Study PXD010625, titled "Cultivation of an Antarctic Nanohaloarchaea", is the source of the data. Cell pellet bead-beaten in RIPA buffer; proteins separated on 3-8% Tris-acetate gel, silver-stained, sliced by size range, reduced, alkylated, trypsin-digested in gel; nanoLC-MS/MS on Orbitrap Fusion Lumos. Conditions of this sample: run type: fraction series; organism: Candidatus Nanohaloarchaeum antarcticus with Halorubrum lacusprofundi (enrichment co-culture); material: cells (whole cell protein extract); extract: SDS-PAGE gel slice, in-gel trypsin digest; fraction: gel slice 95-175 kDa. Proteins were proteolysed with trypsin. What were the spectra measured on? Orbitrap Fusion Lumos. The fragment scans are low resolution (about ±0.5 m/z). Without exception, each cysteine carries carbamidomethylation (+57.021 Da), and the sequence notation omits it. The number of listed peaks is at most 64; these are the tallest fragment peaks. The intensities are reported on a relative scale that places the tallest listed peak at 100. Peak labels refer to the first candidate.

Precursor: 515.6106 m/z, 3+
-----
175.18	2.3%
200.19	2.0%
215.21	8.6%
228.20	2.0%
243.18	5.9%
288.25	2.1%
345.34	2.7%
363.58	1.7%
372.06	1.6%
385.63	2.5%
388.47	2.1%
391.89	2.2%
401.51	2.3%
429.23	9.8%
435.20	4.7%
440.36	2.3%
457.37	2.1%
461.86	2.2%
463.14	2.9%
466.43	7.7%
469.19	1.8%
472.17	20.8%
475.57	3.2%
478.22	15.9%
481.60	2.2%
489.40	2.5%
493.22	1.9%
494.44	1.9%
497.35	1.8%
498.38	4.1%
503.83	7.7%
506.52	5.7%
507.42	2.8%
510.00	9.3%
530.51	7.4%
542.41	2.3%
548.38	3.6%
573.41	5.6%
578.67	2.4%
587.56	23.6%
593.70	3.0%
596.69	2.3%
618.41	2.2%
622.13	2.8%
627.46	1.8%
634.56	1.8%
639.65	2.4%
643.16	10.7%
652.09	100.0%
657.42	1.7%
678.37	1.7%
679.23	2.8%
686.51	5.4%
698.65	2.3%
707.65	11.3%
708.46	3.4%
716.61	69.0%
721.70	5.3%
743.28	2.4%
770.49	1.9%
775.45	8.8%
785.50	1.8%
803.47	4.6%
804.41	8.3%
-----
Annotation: 175.18 y(1) +R; 345.34 y(3) +VA; 678.37 y(6) +GFE; 775.45 y(7) +P; 466.43 y(8)(2+) +R; 530.51 y(9)(2+) +K; 587.56 y(10)(2+) +N; 652.09 y(11)(2+) +E; 716.61 y(12)(2+) +E; 478.22 y(12)(3+); 243.18 b(2) +LE; 770.49 b(6); 707.65 y(12)-H2O(2+); 472.17 y(12)-H2O(3+); 215.21 a(2); 429.23 y(11)-H2O(3+) or y(11)-NH3(3+); 643.16 y(11)-H2O(2+) or y(11)-NH3(2+); 510.00 precursor-H2O(3+)
Sequences that fit:
- LEENKRPGFEVAR, 0.99
Intensity explained: 70%
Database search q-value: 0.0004
Residues whose order the peaks leave open: G8-E10, V11-A12